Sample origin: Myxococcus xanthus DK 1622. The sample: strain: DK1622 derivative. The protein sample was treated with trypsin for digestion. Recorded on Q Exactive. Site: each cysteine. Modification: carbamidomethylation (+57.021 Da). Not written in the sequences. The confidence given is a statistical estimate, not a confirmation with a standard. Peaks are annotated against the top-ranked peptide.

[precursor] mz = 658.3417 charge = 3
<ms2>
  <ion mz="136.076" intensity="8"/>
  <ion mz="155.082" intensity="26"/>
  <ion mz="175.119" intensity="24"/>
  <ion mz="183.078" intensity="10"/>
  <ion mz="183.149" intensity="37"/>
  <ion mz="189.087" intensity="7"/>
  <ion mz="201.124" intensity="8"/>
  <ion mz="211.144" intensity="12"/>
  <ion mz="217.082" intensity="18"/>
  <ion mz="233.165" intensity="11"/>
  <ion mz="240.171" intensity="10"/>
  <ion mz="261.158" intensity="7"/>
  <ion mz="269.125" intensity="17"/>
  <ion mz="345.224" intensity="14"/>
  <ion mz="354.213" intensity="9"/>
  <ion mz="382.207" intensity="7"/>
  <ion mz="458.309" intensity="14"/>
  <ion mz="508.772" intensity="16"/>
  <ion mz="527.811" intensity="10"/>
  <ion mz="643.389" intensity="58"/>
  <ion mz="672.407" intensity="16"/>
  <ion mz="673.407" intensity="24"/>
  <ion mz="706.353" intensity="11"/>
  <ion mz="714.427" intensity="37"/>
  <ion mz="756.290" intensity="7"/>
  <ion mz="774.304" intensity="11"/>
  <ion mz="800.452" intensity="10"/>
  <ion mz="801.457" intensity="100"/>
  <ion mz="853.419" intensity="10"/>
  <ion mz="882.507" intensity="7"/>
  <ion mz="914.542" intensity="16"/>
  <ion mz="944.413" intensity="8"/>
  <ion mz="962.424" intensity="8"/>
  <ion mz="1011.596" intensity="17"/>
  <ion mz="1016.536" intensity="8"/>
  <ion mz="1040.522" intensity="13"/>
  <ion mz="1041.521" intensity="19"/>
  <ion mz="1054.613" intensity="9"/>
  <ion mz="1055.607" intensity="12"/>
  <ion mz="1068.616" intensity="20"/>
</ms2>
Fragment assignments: y1 +R 175.119 | y3 +GI 345.224 | y4 +L 458.309 | y6 +GQ 643.389 | y7 +A 714.427 | y8 +S 801.457 | y9 +I 914.542 | y10 +P 1011.596 | y11 +G 1068.616 | b2 +TD 217.082 | b10 962.424 | b8-H2O 774.304 | b10-H2O 944.413 | a2 189.087 | internal GP 155.082 | internal PI-CO 183.149 | internal IS 201.124 | internal PI 211.144
Suggested sequence: TDLGCGSTIGPISAGQLGIR
Confidence in the match: 0.99
Modifications: only the fixed ones; Chemical formula: C82H141N25O29S; Error: -0.8 ppm; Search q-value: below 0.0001; Source protein: M18 family aminopeptidase (MXAN_2382, Q1D9S1); Observed mass: 1972.003 Da